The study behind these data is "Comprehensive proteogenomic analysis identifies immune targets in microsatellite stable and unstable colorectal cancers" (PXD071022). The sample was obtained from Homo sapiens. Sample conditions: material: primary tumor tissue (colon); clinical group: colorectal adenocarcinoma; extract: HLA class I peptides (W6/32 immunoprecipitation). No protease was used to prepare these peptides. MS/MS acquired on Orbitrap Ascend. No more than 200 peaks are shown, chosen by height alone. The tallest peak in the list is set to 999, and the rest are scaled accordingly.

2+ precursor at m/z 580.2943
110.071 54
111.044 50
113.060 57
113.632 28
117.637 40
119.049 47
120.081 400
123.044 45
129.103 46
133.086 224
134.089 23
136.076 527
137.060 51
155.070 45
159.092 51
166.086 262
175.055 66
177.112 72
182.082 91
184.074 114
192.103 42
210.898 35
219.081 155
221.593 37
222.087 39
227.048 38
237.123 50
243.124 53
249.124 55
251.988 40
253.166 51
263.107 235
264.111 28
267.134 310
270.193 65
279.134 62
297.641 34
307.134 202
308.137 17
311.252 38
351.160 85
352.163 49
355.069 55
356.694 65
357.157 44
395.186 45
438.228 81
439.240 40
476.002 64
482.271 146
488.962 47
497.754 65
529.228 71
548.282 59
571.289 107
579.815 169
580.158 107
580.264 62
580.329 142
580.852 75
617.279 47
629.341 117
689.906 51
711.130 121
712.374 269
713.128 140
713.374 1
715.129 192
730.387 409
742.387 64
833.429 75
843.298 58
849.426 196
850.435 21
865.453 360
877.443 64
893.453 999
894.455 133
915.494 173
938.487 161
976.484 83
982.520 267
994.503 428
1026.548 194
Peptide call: LRPDFTYTF
Probability correct: 99%
Also possible: none in contention
Modified residues: none
Error: +2.7 ppm
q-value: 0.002
From protein: Ephrin type-B receptor 4 (EPHB4, P54760)
Peak labels:
ion	m/z
y1	166.086
y2	267.134
b2	270.193
b4	482.271
b5	629.341
b6	730.387
b7	893.453
b8	994.503
b8^2	497.754
y2-H2O	249.124
b2-NH3	253.166
b6-H2O	712.374
b6-H2O^2	356.694
b7-H2O^2	438.228
b8-H2O	976.484
a7	865.453
parent-H2O^2	571.289
imm. F	120.081
imm. Y	136.076
b6-H2O 13C	713.374
b7 13C	894.455